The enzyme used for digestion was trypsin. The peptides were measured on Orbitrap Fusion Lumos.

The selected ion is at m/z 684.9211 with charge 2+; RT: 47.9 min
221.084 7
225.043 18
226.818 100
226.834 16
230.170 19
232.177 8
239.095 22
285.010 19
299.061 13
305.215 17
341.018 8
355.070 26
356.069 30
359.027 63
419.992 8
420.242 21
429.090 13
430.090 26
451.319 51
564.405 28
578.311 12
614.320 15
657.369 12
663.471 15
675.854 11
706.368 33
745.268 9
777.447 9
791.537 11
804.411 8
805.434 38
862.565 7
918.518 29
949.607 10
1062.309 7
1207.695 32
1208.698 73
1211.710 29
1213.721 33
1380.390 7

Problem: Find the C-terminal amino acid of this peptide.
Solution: Lysine, symbol K.

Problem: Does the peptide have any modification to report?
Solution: Reportable modification: yes; a TMTpro tag on the N-terminus and a TMTpro tag on K7.

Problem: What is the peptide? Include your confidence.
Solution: [TMTpro]-DSAQVIK[TMTpro], very strong, 99%

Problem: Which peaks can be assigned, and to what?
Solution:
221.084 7 n/a
225.043 18 n/a
226.818 100 n/a
226.834 16 n/a
230.170 19 n/a
232.177 8 n/a
239.095 22 n/a
285.010 19 n/a
299.061 13 n/a
305.215 17 tag ion
341.018 8 n/a
355.070 26 n/a
356.069 30 n/a
359.027 63 n/a
419.992 8 n/a
420.242 21 b1
429.090 13 n/a
430.090 26 n/a
451.319 51 y1
564.405 28 y2
578.311 12 b3
614.320 15 n/a
657.369 12 n/a
663.471 15 y3
675.854 11 n/a
706.368 33 b4
745.268 9 n/a
777.447 9 n/a
791.537 11 y4
804.411 8 n/a
805.434 38 b5
862.565 7 y5
918.518 29 b6
949.607 10 y6
1062.309 7 n/a
1207.695 32 n/a
1208.698 73 n/a
1211.710 29 n/a
1213.721 33 n/a
1380.390 7 n/a

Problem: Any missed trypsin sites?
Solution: No site was missed.